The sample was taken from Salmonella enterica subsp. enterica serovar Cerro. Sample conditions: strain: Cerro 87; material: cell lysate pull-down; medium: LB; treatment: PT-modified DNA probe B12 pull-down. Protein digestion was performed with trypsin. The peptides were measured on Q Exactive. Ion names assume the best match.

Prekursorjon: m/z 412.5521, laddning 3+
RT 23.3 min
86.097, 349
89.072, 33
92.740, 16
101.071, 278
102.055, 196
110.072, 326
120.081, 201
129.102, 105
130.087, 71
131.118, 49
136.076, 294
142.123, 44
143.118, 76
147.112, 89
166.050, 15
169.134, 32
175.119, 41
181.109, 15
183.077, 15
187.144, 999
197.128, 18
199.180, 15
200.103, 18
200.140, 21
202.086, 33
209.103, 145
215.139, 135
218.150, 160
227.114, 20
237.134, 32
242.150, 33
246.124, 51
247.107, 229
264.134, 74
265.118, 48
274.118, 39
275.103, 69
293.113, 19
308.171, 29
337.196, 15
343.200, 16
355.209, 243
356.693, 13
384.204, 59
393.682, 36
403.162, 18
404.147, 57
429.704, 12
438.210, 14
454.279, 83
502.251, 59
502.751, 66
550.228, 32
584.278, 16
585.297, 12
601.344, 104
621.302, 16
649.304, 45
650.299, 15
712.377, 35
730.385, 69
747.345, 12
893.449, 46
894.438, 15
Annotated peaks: 147.112 y1 +K, 218.150 y2 +A, 355.209 y3 +H, 454.279 y4 +V, 601.344 y5 +F, 730.385 y6 +E, 893.449 y7 +Y, 215.139 b2 +TL, 343.200 b3 +Q, 129.102 y1-H2O, 130.087 y1-NH3, 200.140 y2-H2O, 337.196 y3-H2O, 712.377 y6-H2O, 356.693 y6-H2O²⁺, 502.251 y8-H2O²⁺, 502.751 y8-NH3²⁺, 197.128 b2-H2O, 187.144 a2, 181.109 int. HA-CO, 209.103 int. HA, 237.134 int. VH, 242.150 int. LQ, 265.118 int. YE-CO, 275.103 int. YE-H2O, 293.113 int. YE, 308.171 int. VHA, 384.204 int. FVH, 86.097 immonium L/I, 101.071 immonium Q, 102.055 immonium E, 110.072 immonium H, 120.081 immonium F, 136.076 immonium Y
Match: TLQYEFVHAK
Confidence: very high, 99%
Matched intensity: 80%
Bond coverage: 8 of 9
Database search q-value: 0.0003
From protein: NAD-dependent epimerase/dehydratase family protein (A6E75_09010, A0A2T9Q355)
Residues: 313-322
Organism: Salmonella enterica
Measured neutral mass: 1234.634 Da